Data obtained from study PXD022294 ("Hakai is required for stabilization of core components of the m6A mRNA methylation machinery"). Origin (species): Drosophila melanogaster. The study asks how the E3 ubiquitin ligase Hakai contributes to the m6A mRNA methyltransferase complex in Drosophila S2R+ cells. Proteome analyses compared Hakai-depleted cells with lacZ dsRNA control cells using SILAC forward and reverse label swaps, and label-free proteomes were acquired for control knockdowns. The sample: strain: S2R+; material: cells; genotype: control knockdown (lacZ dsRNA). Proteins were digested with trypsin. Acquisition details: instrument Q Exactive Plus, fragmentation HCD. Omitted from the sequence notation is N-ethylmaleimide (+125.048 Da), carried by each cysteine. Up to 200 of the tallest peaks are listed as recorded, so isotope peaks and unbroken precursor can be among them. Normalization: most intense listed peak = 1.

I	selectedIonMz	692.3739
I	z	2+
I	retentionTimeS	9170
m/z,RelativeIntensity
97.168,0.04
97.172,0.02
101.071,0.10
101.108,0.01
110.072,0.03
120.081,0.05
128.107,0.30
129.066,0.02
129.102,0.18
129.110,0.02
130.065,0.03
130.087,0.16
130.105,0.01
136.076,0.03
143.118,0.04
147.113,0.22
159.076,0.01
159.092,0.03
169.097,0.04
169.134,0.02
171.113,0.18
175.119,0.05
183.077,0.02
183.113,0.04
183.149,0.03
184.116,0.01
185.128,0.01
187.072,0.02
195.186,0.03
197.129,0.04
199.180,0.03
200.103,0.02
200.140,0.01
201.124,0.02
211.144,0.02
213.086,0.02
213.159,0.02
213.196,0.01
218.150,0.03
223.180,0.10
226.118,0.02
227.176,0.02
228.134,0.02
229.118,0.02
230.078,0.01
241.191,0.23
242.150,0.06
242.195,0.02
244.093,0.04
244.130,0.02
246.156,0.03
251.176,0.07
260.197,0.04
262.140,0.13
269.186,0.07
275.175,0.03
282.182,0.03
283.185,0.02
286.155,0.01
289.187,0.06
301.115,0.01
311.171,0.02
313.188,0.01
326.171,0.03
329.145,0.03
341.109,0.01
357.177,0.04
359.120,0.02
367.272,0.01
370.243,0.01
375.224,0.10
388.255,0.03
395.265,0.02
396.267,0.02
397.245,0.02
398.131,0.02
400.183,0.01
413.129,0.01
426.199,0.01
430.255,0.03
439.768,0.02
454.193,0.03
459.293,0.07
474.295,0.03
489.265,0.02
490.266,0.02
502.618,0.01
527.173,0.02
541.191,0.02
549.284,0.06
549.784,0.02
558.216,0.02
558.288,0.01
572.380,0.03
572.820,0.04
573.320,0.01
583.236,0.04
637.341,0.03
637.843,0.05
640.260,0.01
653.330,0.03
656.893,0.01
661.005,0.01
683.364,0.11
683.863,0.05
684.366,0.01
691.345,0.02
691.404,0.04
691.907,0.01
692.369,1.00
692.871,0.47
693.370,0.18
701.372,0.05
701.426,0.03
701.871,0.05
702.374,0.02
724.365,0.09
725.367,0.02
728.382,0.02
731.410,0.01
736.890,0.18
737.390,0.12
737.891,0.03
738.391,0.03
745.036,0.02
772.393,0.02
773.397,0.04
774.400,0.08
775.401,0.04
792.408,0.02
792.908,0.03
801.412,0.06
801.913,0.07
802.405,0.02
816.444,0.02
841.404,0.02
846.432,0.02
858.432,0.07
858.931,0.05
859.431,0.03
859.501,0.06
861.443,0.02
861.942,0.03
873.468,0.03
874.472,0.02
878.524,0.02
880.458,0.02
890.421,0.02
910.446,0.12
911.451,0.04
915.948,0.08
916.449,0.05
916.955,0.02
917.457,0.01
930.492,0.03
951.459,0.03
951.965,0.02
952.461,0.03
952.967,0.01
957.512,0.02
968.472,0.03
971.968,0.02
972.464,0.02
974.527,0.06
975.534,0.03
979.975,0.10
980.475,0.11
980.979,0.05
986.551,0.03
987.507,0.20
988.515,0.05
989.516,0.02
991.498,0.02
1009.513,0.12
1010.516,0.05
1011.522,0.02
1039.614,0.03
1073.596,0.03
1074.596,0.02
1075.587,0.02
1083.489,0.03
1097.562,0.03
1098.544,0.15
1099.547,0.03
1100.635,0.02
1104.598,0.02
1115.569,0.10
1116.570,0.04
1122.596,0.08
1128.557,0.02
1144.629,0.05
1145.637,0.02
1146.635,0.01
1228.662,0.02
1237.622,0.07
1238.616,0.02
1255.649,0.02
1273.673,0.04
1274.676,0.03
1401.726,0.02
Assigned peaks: y1 147.113, y2 260.197, y3 388.255, y4 459.293, y5 572.380, y6 701.426, y7 816.444, y8 930.492, y9 987.507, y10 1115.569, y10^2+ 558.288, y11 1228.662, b2 269.186, b3 397.245, y1-H2O 129.102, y1-NH3 130.087, y3-H2O 370.243, y10-H2O 1097.562, y10-NH3 1098.544, y10-H2O^2+ 549.284, b2-H2O 251.176, a1 128.107, a2 241.191, internal IAQ 313.188, internal NDE-H2O 341.109, internal NDE 359.120, immonium Q 101.071, immonium K 101.108, a1 13C 129.110, a2 13C 242.195, y10-H2O^2+ 13C 549.784, y9 13C 988.515, y9 13C2 989.516, y10-NH3 13C 1099.547, y10 13C 1116.570
Putative IDs:
1) [+42.0106]-LLQGNDEIAQLK [0.85]
Mods: acetylation on the N-terminus; Chemical formula: C60H102N16O21; Precursor mass error: -5.3 ppm; Source protein: UDP-glucose:glycoprotein glucosyltransferase (Uggt, Q09332); Order not fixed by the main ion series: none